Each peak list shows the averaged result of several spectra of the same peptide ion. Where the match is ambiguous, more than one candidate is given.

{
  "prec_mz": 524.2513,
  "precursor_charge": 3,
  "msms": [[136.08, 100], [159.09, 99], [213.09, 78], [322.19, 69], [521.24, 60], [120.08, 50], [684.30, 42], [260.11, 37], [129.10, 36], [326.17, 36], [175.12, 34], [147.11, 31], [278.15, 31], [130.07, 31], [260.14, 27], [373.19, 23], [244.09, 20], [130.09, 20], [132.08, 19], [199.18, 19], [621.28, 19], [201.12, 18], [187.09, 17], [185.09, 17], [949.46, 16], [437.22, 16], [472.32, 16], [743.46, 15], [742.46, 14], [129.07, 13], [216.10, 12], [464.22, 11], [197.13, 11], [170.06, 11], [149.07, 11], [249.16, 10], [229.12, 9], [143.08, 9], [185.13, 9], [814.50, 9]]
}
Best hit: MQLIGGTWYGGEMK, 99%
Chemical formula: C70H107N17O20S2 | Explained intensity: 49% | Organism: Escherichia coli | Order not shown by the fragments: M1-Q2, I4-W8, G11-E12
Annotated peaks:
  136.08 imm. Y
  159.09 imm. W
  521.24 y5
  684.30 y6
  260.11 b2
  129.10 y1-H2O
  147.11 y1
  278.15 y2
  260.14 y2-H2O
  373.19 b3
  244.09 int. GGE
  130.09 y1-NH3
  216.10 int. GGT
  464.22 y4

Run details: organism=Escherichia coli. The technique used to fragment the peptides was HCD.